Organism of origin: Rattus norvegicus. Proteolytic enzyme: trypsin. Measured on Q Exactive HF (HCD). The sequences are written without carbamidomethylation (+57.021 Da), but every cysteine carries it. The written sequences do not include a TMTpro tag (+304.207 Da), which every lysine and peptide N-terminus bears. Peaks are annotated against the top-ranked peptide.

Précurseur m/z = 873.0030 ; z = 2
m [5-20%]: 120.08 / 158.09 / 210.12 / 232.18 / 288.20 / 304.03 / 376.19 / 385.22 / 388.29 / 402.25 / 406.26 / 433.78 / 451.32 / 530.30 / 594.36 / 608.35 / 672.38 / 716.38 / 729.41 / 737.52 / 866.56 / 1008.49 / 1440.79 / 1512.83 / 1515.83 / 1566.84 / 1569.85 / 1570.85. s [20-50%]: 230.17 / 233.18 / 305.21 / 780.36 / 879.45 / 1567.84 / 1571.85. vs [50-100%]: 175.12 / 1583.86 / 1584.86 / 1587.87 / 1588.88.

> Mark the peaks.
175.12: y1 +R, 288.20: y2 +L, 402.25: y3 +N, 530.30: y4 +Q, 716.38: y5 +W, 879.45: y6 +Y, 1008.49: y7 +E, 737.52: b1 +K, 866.56: b2 +E, 608.35: b4^2 +YW, 672.38: b5^2 +Q, 729.41: b6^2 +N, 158.09: y1-17, 385.22: y3-17, 1440.79: b6-17, 305.21: tag ion

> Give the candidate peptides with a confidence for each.
#1 KEYWQNLR (99%)